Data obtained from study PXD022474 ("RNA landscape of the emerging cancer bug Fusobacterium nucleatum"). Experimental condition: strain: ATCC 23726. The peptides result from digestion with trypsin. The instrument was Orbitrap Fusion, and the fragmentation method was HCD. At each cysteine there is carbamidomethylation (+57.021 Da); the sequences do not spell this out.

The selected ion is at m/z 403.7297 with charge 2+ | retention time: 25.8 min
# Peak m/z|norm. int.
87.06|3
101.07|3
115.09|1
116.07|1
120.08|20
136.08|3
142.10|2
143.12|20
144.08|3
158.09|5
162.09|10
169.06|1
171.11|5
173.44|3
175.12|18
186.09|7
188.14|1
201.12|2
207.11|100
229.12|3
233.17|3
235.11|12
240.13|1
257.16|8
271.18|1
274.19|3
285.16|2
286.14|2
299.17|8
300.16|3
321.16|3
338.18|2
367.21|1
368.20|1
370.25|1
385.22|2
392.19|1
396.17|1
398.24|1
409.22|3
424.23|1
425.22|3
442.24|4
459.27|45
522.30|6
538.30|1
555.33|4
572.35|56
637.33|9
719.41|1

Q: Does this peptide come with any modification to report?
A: No, none.

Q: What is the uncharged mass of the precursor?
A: 805.445 Da, the result of (m/z minus 1.00728) times 2.

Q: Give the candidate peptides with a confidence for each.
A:
* SFLGQVR - secure

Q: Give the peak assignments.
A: 207.11 is a2, 572.35 is y5, 459.27 is y4, 143.12 is int(LG-CO), 120.08 is Imm-F, 175.12 is y1, 235.11 is b2, 299.17 is int(LGQ), 257.16 is y2-NH3, 186.09 is int(GQ), 158.09 is y1-NH3, 171.11 is int(LG), 442.24 is y4-NH3, 555.33 is y5-NH3, 101.07 is Imm-Q, 274.19 is y2, 285.16 is int(GQV), 385.22 is y3-NH3, 398.24 is int(LGQV)

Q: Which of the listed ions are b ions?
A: b2.